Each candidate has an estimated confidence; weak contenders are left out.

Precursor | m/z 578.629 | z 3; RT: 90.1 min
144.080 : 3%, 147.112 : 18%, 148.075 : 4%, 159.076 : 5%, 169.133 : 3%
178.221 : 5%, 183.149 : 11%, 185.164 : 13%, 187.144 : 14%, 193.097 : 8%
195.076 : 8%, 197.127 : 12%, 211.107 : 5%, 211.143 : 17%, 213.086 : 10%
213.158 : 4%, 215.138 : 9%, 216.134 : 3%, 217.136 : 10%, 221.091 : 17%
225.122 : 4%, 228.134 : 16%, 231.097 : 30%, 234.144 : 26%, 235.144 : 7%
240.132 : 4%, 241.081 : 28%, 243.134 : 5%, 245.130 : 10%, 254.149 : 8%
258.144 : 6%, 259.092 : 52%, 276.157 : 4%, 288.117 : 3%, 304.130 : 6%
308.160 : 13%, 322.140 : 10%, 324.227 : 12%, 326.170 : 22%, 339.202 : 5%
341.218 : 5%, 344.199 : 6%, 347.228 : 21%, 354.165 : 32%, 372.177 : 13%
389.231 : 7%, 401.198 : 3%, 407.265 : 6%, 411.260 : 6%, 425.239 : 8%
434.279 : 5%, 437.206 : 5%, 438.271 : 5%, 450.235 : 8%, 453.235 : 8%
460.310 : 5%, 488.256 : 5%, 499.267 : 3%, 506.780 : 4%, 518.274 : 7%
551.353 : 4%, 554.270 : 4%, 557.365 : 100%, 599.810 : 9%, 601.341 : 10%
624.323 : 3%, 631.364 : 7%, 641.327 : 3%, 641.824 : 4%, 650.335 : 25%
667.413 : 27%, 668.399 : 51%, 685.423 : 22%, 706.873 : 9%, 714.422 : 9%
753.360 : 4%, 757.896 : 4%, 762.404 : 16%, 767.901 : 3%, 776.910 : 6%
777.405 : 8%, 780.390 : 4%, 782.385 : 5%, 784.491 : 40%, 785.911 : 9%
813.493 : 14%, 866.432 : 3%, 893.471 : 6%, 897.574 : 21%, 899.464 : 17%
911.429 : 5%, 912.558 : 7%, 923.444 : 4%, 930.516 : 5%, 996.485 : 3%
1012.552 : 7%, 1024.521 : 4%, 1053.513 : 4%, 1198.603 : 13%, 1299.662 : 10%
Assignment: YGTLTGELHMIELEK (99%)
Modifications: none
Chemical formula: C77H124N18O25S
Calculated mass: 1732.8706 Da
Intensity explained: 25%
Bonds covered: 12 of 14
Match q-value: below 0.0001
Protein match: Multiple PDZ domain protein (MPDZ, O75970)
Position in protein: 1341-1355
Precursor neutral mass: 1732.865 Da
Order not shown by the fragments: G6-E7, E12-L13
Fragment annotation: [(147.112, "y1"), (193.097, "a2"), (221.091, "b2"), (258.144, "y2-H2O"), (276.157, "y2"), (288.117, "int. TGE"), (304.130, "b3-H2O"), (322.140, "b3"), (354.165, "int. ELE-H2O"), (372.177, "int. ELE"), (450.235, "y7²⁺"), (506.780, "y8²⁺"), (518.274, "y4"), (599.810, "y10²⁺"), (631.364, "y5"), (641.327, "y11-H2O²⁺"), (641.824, "y11-NH3²⁺"), (650.335, "y11²⁺"), (706.873, "y12²⁺"), (762.404, "y6"), (776.910, "y14-H2O²⁺"), (777.405, "y14-NH3²⁺"), (785.911, "y14²⁺"), (899.464, "y7"), (1012.552, "y8"), (1198.603, "y10"), (1299.662, "y11")]

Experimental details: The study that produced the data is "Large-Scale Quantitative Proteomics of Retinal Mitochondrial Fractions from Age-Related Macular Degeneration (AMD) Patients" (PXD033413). Source species: Homo sapiens. The sample: material: retinal pigment epithelium, organelle-enriched fraction; clinical group: early AMD (Minnesota Grading System stage 2). Protease used: trypsin. Note that the instrument was Orbitrap Fusion Lumos.